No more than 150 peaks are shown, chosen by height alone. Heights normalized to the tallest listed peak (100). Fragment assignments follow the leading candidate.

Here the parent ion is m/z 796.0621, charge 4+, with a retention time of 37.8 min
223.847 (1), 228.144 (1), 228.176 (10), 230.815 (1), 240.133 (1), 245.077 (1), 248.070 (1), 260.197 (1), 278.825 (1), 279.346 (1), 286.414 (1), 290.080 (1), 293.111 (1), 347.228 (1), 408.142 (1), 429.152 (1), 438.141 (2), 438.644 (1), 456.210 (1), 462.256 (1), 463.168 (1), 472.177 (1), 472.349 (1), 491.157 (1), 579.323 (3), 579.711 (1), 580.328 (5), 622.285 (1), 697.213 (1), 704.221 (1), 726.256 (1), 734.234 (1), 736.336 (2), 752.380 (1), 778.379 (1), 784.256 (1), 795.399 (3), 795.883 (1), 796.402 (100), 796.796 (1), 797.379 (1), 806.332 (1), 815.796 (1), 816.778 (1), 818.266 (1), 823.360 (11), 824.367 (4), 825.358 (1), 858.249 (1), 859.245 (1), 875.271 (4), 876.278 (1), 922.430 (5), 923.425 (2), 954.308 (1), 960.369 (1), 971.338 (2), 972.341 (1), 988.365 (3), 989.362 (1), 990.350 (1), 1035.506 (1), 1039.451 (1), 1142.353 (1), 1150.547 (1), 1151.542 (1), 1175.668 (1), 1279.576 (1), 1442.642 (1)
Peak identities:
mz,ion
245.077,int(ED)
248.070,int(SC[Carbamidomethyl])
260.197,y2
290.080,int(C[Carbamidomethyl]E)
293.111,int(EY)
347.228,y3
408.142,int(YED)
429.152,b4
462.256,y4
491.157,int(NSC[Carbamidomethyl]E)
622.285,y5
704.221,b6
736.336,y6
806.332,y7-NH3
818.266,b7
823.360,y7
824.367,y7 isotope
858.249,b8-NH3
859.245,b8-NH3 isotope
875.271,b8
876.278,b8 isotope
922.430,y8
960.369,a9
971.338,b9-NH3
972.341,b9-NH3 isotope
988.365,b9
989.362,b9 isotope
1035.506,y9
1150.547,y10
1151.542,y10 isotope
1279.576,y11
1442.642,y12
Likeliest peptide: C[Carbamidomethyl]PGNC[Carbamidomethyl]DNGLC[Carbamidomethyl]TNSC[Carbamidomethyl]EYEDLVSNC[Carbamidomethyl]DSLK - confident
PTMs: carbamidomethylation on C1, carbamidomethylation on C5, carbamidomethylation on C10, carbamidomethylation on C14 and carbamidomethylation on C23 | Cleavages seen: 16 of 26 | Order not fixed by the main ion series: C1-N4, C5-D6, C10-E15, L26-K27

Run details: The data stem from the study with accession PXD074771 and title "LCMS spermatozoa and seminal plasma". Sample organism: Equus caballus. Sample details: material: spermatozoa (semen pellet). Proteins were proteolysed with trypsin. Mass spectrometer: Q Exactive HF. Fragmentation method: HCD.